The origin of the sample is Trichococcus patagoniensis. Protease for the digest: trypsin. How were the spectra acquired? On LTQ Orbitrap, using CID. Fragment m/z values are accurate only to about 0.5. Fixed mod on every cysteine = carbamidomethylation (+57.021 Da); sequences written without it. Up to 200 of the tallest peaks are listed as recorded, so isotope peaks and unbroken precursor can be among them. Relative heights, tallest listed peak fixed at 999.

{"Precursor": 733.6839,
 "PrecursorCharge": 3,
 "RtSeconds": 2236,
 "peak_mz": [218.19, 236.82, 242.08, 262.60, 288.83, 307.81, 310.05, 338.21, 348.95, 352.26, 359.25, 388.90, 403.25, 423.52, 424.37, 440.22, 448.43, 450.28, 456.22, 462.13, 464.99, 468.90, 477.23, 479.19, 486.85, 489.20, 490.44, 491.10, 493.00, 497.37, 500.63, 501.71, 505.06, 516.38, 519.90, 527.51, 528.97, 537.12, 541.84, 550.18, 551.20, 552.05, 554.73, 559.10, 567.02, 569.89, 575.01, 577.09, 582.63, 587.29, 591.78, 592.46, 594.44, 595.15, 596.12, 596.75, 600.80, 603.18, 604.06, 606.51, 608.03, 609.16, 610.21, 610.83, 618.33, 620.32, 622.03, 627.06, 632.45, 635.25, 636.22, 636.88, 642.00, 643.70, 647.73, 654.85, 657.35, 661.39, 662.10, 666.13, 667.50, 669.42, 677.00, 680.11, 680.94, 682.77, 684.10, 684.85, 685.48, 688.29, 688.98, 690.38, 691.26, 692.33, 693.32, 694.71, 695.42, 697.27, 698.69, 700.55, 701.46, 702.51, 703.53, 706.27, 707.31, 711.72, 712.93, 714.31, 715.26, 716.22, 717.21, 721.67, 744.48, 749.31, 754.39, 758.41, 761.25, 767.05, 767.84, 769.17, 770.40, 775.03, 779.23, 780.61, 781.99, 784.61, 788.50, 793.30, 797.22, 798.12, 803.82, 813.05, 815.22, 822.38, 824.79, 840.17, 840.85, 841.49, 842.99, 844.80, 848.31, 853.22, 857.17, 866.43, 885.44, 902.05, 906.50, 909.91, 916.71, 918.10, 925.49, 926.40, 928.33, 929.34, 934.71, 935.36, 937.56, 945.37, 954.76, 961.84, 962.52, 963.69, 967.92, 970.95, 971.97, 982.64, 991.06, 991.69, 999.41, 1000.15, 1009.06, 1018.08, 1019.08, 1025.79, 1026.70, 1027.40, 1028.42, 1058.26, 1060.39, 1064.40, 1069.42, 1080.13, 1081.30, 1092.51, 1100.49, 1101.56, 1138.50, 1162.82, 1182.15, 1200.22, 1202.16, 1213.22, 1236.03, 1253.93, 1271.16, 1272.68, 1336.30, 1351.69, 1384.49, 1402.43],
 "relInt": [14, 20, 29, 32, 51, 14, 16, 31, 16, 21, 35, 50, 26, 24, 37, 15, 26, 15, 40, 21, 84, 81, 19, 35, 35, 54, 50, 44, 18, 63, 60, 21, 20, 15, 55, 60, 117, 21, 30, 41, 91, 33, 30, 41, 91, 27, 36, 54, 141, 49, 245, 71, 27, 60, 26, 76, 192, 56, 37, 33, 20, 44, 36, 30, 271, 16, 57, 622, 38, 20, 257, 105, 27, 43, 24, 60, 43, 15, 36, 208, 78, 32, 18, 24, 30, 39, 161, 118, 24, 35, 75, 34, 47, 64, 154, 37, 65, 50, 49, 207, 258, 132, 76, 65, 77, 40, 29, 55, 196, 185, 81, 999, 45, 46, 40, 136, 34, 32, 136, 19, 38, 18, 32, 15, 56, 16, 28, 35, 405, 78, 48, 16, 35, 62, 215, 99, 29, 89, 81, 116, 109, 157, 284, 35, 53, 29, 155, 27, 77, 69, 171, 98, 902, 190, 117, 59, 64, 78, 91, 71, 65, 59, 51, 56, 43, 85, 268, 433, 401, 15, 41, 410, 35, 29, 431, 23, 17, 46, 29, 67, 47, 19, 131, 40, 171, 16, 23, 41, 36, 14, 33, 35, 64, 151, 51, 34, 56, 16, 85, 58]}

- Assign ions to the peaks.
  y5: 551.20
y6 +D: 666.13
y7 +M: 797.22
y8 +M: 928.33
y9 +A: 999.41
y10 +T: 1100.49
y14+++: 528.97
y15++ +Q: 857.17
y16++ +V: 906.50
b10++: 600.80
b11++ +A: 636.22
b13++ +MM: 767.84
b14++ +D: 824.79
b15++ +G: 853.22
b16++ +Y: 934.71
b17++ +I: 991.69
b10-H2O++: 591.78
b12-H2O: 1384.49
b13-H2O++: 758.41
b18-H2O++: 1018.08
a6: 715.26
b18++ or y18-H2O++: 1026.70
y5 isotope: 552.05
y7 isotope: 798.12
y8 isotope: 929.34
y10 isotope: 1101.56

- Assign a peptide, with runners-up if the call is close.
  EEEVQKENLTAMMDGYIAK
Estimated confidence: 0.99

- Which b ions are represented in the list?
  b10, b11, b13, b14, b15, b16 and b17.

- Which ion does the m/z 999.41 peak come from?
  That peak, m/z 999.41, is y9: the last 9 residues (AMMDGYIAK), charge 1+.